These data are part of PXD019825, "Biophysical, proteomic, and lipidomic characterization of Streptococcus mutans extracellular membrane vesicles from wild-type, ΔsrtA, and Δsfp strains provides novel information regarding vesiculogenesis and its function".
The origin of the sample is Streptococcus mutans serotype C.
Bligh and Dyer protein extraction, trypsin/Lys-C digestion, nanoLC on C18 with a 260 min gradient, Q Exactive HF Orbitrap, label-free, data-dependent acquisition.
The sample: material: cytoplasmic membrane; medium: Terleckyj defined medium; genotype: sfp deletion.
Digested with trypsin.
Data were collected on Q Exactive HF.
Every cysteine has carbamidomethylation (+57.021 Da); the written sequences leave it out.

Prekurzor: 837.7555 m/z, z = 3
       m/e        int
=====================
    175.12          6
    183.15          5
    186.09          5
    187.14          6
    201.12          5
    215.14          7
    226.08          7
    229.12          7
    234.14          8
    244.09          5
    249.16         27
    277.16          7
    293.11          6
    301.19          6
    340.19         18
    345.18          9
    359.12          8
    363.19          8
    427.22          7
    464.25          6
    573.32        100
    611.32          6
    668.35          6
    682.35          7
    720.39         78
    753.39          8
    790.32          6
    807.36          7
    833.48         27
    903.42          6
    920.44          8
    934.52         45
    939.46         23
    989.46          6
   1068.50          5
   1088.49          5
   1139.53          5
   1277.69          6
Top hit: IYDTEANLSVENDLTIFPIESK
Certainty: fairly high, 90%
Formula: C112H175N25O40
Calculated monoisotopic mass: 2510.2428 Da
Intensity explained: 79%
Backbone bonds with an ion: 9 of 21
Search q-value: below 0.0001
Measured neutral mass: 2510.245 Da
Interpreted peaks: 186.09: int AN, 187.14: int LT-CO, 201.12: int LS, 215.14: int LT, 226.08: int EN-H2O, 229.12: int VE, 234.14: y2, 244.09: int EN, 249.16: a2, 277.16: b2, 340.19: int PIE, 345.18: y3-H2O, 359.12: int END, 363.19: y3, 427.22: int PIES, 573.32: y5, 720.39: y6, 790.32: b7-NH3, 807.36: b7, 833.48: y7, 920.44: b8, 934.52: y8, 989.46: b9-H2O
Probably mixed in: AAMDDMGLDYYEAEGEAAFYGPK, 3+, precursor 838.69. Ions: 301.19: y3, 464.25: y4, 611.32: y5, 682.35: y6, 753.39: y7, 939.46: y9, 1068.50: y10, 1139.53: y11